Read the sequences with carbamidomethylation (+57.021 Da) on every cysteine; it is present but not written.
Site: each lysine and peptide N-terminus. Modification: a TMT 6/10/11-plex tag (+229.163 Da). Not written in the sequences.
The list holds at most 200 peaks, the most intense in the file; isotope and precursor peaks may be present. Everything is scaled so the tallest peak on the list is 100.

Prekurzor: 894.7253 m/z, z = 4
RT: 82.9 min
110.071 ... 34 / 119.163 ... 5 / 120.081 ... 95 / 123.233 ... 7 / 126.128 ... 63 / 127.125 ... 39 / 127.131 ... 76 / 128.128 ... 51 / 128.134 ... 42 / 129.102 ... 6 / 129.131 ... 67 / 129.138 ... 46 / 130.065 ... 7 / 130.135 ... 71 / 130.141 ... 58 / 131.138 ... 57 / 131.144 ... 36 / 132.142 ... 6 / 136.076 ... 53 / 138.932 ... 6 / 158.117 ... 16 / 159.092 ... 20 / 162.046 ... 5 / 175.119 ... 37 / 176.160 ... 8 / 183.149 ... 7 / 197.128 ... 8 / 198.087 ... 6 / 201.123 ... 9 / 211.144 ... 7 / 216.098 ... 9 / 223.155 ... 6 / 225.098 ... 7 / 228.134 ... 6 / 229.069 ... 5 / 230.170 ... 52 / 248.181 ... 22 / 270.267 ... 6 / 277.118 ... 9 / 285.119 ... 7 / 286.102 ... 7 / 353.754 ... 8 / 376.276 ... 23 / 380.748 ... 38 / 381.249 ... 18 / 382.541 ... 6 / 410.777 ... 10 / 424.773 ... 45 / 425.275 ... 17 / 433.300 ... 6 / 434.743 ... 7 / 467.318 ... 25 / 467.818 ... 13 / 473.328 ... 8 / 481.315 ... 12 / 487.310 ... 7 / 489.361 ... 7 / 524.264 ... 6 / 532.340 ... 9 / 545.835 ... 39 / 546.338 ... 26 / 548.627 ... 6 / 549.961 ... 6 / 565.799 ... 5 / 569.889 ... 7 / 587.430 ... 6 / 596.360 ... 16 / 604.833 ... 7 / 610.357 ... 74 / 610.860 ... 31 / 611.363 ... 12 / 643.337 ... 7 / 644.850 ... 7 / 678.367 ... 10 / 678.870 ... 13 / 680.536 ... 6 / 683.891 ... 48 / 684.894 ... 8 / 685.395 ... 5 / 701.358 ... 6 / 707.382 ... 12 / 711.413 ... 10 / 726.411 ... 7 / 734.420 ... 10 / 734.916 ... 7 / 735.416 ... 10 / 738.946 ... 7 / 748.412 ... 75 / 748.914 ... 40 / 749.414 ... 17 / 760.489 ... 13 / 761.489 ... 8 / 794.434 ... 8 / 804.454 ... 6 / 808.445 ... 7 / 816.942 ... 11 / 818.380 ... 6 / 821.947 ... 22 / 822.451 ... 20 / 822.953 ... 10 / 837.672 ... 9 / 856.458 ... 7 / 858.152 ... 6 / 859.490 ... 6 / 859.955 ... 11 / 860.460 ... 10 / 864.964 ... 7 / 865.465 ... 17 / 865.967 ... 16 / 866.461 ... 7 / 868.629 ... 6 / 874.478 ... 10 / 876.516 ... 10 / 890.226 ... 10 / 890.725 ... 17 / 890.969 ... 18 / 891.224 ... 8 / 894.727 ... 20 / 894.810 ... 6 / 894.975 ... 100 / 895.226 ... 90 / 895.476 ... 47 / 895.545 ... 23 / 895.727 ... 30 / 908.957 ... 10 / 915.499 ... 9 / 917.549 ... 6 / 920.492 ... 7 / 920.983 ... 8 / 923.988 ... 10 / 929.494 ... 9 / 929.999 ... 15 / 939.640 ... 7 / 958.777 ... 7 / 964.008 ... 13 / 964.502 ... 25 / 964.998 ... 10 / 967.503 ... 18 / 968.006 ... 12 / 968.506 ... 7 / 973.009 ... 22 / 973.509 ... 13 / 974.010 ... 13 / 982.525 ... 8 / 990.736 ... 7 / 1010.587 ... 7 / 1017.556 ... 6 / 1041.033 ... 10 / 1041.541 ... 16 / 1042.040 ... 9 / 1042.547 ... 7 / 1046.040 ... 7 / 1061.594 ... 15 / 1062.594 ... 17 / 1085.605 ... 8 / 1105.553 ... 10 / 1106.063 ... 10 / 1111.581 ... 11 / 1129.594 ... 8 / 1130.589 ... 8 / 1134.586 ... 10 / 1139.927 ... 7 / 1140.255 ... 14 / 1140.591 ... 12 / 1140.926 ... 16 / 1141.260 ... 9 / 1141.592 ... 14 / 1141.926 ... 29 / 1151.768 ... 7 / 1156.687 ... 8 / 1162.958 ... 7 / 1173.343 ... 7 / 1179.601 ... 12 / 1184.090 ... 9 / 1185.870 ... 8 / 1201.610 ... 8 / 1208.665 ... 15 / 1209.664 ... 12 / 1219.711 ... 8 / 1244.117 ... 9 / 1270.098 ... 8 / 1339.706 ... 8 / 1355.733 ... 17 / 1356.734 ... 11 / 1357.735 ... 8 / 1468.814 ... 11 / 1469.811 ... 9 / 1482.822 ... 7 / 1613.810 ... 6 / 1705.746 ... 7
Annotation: 175.119 y1+; 760.489 y4+; 380.748 y4++; 1061.594 y6+; 1208.665 y7+; 604.833 y7++; 1355.733 y8+; 678.367 y8++; 1468.814 y9+; 859.955 y11++; 923.988 y12++; 967.503 y13++; 1041.033 y14++; 1105.553 y15++; 587.430 b1+; 424.773 b3++; 481.315 b4++; 545.835 b5++; 1219.711 b6+; 610.357 b6++; 683.891 b7++; 748.412 b8++; 821.947 b9++; 865.465 b10++; 929.494 b11++; 973.009 b12++; 1134.586 b21+++; 856.458 b10-H2O++; 920.492 b11-H2O++; 964.008 b12-H2O++; 964.502 b12-NH3++; 890.226 precursor-H2O++++; 894.727 precursor++++; 198.087 internal SQ-H2O; 216.098 internal SQ; 228.134 internal NI; 277.118 internal EF; 120.081 imm F; 136.076 imm Y; 159.092 imm W; 230.170 tag ion; 126.128 reporter; 127.125 reporter; 127.131 reporter; 128.128 reporter; 128.134 reporter; 129.131 reporter; 129.138 reporter; 130.135 reporter; 130.141 reporter; 131.138 reporter; 131.144 reporter; 132.142 reporter 13C; 381.249 y4++ 13C; 425.275 b3++ 13C; 546.338 b5++ 13C; 610.860 b6++ 13C; 611.363 b6++ 13C2; 678.870 y8++ 13C; 748.914 b8++ 13C; 749.414 b8++ 13C2; 761.489 y4+ 13C; 822.451 b9++ 13C; 822.953 b9++ 13C2; 860.460 y11++ 13C; 865.967 b10++ 13C; 866.461 b10++ 13C2; 929.999 b11++ 13C; 964.998 b12-NH3++ 13C; 968.006 y13++ 13C; 968.506 y13++ 13C2; 973.509 b12++ 13C; 974.010 b12++ 13C2; 1041.541 y14++ 13C; 1042.040 y14++ 13C2; 1042.547 y14++ 13C3; 1062.594 y6+ 13C; 1106.063 y15++ 13C; 1209.664 y7+ 13C; 1356.734 y8+ 13C; 1357.735 y8+ 13C2; 1469.811 y9+ 13C
Matches: {"KFNIEEFEFSQSYLFFWDKVER": 0.99}
Theoretical neutral mass: 3574.8745 Da
Precursor mass error: -0.7 ppm
Matched intensity: 62%
Backbone bonds with an ion: 17 of 21
Precursor neutral mass: 3574.872 Da
Stretches of unproven order: F2-N3, W17-D18, K19-E21

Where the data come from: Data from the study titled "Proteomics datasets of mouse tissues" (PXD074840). Sample origin: Mus musculus. Sample details: strain: C57BL/6N; sex: male and female mixed in TMT set. Enzyme: trypsin. Acquisition: HCD on Orbitrap Exploris 240.